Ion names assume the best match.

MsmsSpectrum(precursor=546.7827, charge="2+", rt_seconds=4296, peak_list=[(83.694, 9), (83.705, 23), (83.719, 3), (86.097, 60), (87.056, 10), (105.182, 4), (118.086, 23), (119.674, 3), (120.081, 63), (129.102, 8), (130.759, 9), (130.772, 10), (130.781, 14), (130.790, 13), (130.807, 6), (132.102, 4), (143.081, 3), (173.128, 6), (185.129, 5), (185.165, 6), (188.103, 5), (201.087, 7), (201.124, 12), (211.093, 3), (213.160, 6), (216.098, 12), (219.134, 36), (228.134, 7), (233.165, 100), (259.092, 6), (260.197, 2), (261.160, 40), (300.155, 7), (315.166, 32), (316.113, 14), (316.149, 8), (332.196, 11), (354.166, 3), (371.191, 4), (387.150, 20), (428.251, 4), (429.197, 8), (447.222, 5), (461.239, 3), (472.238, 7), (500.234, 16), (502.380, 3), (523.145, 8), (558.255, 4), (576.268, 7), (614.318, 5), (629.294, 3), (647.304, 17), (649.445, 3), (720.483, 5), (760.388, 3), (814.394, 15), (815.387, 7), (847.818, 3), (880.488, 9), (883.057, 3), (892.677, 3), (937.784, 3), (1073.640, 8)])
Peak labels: y1 +V 118.09, y2 +T 219.13, b2 +FL 261.16, b3 +A 332.20, b4 +E 461.24, b5 +D 576.27, b6 +A 647.30, b7 +L 760.39, y2-18 201.12, y3-18 315.17, y3-17 316.15, y4-18 428.25, y6-18 614.32, y8-18 814.39, b5-18 558.26, b6-18 629.29, a2 233.17, internal LA 185.13, internal NT-28 188.10, internal AE 201.09, internal NT 216.10, internal LN 228.13, internal DAL 300.16, internal AED 316.11, internal AEDA 387.15, internal LAED 429.20, imm L/I 86.10, imm N 87.06, imm F 120.08
Candidate: FLAEDALNTV, probability 99%
Modifications: none; Mass error: +0.9 ppm; Share of listed intensity explained: 70%; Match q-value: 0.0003; Protein: Epithelial discoidin domain-containing receptor 1 (DDR1, Q08345); Taxon: Homo sapiens

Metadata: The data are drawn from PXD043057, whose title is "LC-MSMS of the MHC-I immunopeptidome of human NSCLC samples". In terms of species, the sample is from Homo sapiens. The experiment did not involve protease digestion of the sample. The data come from orbitrap.